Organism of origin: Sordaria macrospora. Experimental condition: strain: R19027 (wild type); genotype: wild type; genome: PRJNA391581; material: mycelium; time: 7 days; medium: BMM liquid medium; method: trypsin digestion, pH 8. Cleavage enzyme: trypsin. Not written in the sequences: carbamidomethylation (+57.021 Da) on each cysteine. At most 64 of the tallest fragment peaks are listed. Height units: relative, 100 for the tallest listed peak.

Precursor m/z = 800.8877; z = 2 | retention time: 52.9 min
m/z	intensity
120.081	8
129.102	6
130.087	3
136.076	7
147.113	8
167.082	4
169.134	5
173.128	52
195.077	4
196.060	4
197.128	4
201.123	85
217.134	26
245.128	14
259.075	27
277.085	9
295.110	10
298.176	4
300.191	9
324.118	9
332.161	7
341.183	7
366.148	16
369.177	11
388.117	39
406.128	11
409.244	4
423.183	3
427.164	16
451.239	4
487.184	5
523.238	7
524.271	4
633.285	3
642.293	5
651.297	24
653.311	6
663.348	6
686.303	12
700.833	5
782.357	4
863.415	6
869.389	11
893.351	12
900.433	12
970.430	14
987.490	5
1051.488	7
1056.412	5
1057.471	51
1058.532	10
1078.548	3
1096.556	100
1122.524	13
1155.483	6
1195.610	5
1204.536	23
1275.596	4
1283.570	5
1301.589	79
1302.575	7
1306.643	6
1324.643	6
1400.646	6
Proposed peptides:
#1 TVVPFSTSEEDYVK [99%]
Modified residues: none | Intensity explained: 53% | Bonds covered: 11 of 13 | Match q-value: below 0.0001 | Protein match: ATP-dependent DNA helicase II subunit 2 (SMACR_00164, A0A8S8ZHS4) | Position in protein: 327-340 | Protein's organism: Sordaria macrospora | Residues whose order the peaks leave open: T1-V2, Y12-V13
Peak labels: 120.081 imm. F | 129.102 y1-H2O | 130.087 y1-NH3 | 136.076 imm. Y | 147.113 y1 | 169.134 internal-VP-CO | 173.128 a2 | 197.128 internal-VP | 201.123 b2 | 217.134 internal-PF-CO | 245.128 internal-PF | 300.191 b3 | 332.161 internal-PFS | 409.244 y3 | 524.271 y4 | 642.293 y11-H2O^2+ | 651.297 y11^2+ | 653.311 y5 | 700.833 y12^2+ | 782.357 y6 | 869.389 y7 | 970.430 y8 | 1057.471 y9 | 1204.536 y10 | 1283.570 y11-H2O | 1301.589 y11 | 1400.646 y12
Apparently also in the isolation window: EM[Oxidation]EVPVTIYSSDSK (2+, m/z 800.88): 277.085 b2 | 406.128 b3 | 523.238 y5 | 686.303 y6 | 900.433 y8 | 1096.556 y10